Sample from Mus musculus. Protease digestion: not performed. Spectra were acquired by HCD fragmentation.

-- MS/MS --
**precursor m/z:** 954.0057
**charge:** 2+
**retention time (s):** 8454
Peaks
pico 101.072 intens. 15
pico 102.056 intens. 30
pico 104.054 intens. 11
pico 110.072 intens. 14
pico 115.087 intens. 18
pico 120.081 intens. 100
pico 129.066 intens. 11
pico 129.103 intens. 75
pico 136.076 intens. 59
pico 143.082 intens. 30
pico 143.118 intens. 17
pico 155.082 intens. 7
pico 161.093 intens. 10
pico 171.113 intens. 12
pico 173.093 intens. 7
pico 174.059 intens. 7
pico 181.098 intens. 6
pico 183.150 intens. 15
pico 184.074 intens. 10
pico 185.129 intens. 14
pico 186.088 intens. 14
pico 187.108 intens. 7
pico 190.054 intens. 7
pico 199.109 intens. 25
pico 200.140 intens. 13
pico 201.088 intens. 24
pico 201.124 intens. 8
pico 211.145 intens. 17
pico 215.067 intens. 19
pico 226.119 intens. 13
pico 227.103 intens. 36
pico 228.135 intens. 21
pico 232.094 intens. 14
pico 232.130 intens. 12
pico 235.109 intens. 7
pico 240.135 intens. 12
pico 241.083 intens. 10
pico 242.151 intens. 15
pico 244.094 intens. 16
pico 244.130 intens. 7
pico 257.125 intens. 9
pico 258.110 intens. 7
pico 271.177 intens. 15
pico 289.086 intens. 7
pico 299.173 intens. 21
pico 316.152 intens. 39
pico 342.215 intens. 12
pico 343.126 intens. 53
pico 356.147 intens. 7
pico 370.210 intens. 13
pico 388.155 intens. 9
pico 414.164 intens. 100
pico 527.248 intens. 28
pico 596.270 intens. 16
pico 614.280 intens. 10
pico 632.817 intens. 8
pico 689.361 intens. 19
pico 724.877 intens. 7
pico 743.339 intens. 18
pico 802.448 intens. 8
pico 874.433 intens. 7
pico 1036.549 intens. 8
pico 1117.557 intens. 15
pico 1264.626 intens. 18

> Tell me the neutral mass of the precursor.
Using (m/z − 1.00728) × 2, the mass is 1905.997 Da.

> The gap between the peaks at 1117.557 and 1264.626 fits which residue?
That is a gap of 147.069, so it matches phenylalanine (F) (residue mass 147.068).

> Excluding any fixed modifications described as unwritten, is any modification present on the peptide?
Yes. To report: acetylation on the N-terminus.

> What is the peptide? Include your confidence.
(ac)-GDQALSFLKDFLAGGIAAA
How sure: secure, 99%

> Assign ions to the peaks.
101.072 = immonium Q; 120.081 = immonium F; 143.082 = y2-H2O; 161.093 = y2; 186.088 = internal AGG; 215.067 = b2; 228.135 = internal GGI; 232.130 = y3; 242.151 = internal LAG; 299.173 = internal LAGG; 343.126 = b3; 414.164 = b4; 527.248 = b5; 596.270 = b6-H2O; 614.280 = b6; 632.817 = b11++; 689.361 = b12++; 724.877 = b13++; 743.339 = b7-H2O; 874.433 = b8; 1117.557 = b10; 1264.626 = b11

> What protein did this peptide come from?
ADP/ATP translocase 1 (Slc25a4, P48962), residues 2 to 20.

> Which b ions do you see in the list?
b2, b3, b4, b5, b6, b8, b10, b11, b12 and b13.